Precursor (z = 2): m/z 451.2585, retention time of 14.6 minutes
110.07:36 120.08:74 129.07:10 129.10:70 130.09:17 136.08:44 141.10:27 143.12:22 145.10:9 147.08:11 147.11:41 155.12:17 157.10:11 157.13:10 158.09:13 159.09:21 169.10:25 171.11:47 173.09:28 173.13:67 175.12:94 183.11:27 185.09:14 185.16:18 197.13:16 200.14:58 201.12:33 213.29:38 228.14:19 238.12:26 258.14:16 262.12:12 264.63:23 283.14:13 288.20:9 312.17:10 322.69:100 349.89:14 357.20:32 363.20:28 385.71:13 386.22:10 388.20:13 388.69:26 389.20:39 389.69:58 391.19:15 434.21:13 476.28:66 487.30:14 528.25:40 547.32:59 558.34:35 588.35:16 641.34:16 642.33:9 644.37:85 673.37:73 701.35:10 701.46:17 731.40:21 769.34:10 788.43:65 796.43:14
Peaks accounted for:
143.12 → a2
158.09 → y1-NH3
171.11 → b2
175.12 → y1
258.14 → b3
322.69 → y6++
357.20 → y7-H2O++
363.20 → y3
385.71 → y8-H2O++
476.28 → y4
547.32 → y5
644.37 → y6
731.40 → y7
788.43 → y8
Peptide call: LGSPALTSR
Certainty: very high
PTMs: none | Chemical formula: C38H68N12O13 | Theoretical neutral mass: 900.5029 Da | Mass error: -0.5 ppm | Protein match: Serine hydroxymethyltransferase (shmt1, Q7SXN1) | Organism: Danio rerio | Measured neutral mass: 900.502 Da | Residues whose order the peaks leave open: T7-S8

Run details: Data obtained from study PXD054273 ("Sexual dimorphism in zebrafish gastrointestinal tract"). Taxonomy: Danio rerio. The sample: material: gastrointestinal tract. Proteins were digested with trypsin. Spectra from Q Exactive HF, fragmentation method HCD.